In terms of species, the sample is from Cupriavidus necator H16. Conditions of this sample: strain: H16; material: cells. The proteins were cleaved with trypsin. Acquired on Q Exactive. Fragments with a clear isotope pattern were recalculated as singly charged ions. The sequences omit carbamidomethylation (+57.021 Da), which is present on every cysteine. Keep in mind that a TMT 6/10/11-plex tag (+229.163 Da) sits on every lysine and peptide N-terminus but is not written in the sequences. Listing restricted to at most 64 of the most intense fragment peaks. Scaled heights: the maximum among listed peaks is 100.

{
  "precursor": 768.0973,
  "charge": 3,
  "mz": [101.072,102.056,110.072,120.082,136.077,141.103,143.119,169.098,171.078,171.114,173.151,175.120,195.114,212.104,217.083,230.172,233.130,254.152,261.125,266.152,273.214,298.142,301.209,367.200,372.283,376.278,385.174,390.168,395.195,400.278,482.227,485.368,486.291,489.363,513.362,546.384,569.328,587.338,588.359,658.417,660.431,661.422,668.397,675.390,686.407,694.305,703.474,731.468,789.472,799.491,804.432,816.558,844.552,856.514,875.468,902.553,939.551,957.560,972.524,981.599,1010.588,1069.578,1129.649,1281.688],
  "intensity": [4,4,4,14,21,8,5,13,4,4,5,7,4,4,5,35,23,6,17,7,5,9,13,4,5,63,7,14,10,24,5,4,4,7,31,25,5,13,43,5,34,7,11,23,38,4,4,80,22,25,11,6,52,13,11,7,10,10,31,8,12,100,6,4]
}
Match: AVIFALPYEPPAESPDK, 99%
Formula: C103[13C]8H170N20[15N]2O30; Precursor error: +1.7 ppm; Cleavages seen: 13 of 16; Residues the ladder does not order: P7-E9, P15-D16
Annotation: y1 +K (376.278) | y3 +PD (588.359) | y4 +S (675.390) | y5 +E (804.432) | y6 +A (875.468) | y7 +P (972.524) | y8 +P (1069.578) | b1 +A (301.209) | b2 +V (400.278) | b3 +I (513.362) | b4 +F (660.431) | b5 +A (731.468) | b6 +L (844.552) | a1 (273.214) | a2 (372.283) | a3 (485.368) | a5 (703.474) | a6 (816.558) | int PA-CO (141.103) | int PA (169.098) | int PP (195.114) | int ES (217.083) | int PY-CO (233.130) | int PY (261.125) | int PPA (266.152) | int PAE (298.142) | int PAES (385.174) | int PYE (390.168) | int EPPA (395.195) | int PPAES (482.227) | Imm-E (102.056) | Imm-F (120.082) | Imm-Y (136.077) | tag ion (230.172)